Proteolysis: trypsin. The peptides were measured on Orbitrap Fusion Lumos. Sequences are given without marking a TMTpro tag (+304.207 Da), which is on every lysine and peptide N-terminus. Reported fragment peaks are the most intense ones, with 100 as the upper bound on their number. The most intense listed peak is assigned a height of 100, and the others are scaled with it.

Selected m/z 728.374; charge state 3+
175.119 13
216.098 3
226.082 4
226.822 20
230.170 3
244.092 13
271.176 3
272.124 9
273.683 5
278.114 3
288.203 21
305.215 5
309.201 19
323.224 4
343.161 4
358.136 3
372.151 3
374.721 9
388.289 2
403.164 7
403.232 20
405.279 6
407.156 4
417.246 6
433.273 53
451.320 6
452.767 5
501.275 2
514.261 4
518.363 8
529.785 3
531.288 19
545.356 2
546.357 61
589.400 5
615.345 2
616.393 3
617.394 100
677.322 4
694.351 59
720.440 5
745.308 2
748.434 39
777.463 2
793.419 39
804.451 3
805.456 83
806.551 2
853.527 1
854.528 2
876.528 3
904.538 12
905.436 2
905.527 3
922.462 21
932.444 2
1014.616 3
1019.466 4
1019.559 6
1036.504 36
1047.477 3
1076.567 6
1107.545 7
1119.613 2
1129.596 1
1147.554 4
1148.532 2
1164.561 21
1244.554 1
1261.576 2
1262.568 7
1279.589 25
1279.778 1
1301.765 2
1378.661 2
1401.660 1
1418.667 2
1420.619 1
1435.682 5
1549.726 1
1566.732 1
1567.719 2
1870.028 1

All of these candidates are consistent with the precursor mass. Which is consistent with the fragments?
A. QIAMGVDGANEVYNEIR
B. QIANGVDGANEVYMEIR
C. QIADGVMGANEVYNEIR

(A)

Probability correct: 99%
Fragment assignments: 617.39 (b3) | 805.46 (b5) | 546.36 (b2) | 694.35 (y5) | 433.27 (b1) | 793.42 (y6) | 748.43 (b4) | 1036.50 (y8) | 1279.59 (y11) | 1164.56 (y10) | 288.20 (y2) | 922.46 (y7) | 531.29 (y4) | 244.09 (int(NE)) | 175.12 (y1) | 272.12 (int(GVD)) | 518.36 (a2) | 403.16 (int(MGVD)) | 1107.55 (y9) | 1262.57 (y11-NH3) | 417.25 (y3) | 1019.56 (b7) | 405.28 (a1) | 1076.57 (b8) | 589.40 (a3) | 720.44 (a4) | 305.22 (tag ion) | 1435.68 (y13) | 407.16 (int(YNE)) | 677.32 (y5-NH3) | 226.08 (int(NE-H2O)) | 514.26 (y4-NH3) | 343.16 (int(NEV)) | 271.18 (y2-NH3) | 216.10 (int(NE-CO)) | 372.15 (int(GANE)) | 278.11 (int(YN)) | 358.14 (int(DGAN)) | 1378.66 (y12) | 777.46 (a5) | 1261.58 (y11-H2O) | 905.44 (y7-NH3) | 1129.60 (b9-H2O) | 1566.73 (y14)